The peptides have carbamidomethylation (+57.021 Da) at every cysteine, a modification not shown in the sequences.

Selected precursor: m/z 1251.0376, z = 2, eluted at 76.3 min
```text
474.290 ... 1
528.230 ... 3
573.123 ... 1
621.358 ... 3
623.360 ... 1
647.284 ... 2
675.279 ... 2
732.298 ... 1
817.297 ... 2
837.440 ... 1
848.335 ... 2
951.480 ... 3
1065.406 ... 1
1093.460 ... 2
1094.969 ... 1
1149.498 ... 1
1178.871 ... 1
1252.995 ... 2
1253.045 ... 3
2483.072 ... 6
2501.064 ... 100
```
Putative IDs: {"VSETEEGDECLDWNSEFVLDK": "highly likely"}
Modifications: only the fixed ones | Chemical formula: C106H157N25O43S | Mass error: +0.7 ppm | Matched intensity: 84% | Cleavages seen: 6 of 20 | Observed mass: 2500.061 Da
Assigned peaks:
474.290,y4
528.230,b5-H2O
621.358,y5
647.284,a6
675.279,b6
732.298,b7
951.480,y8
1093.460,y18++
2501.064,parent

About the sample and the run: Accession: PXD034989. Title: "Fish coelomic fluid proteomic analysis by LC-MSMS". Proteolysis was carried out with trypsin. Mass spectrometer used: timsTOF Pro.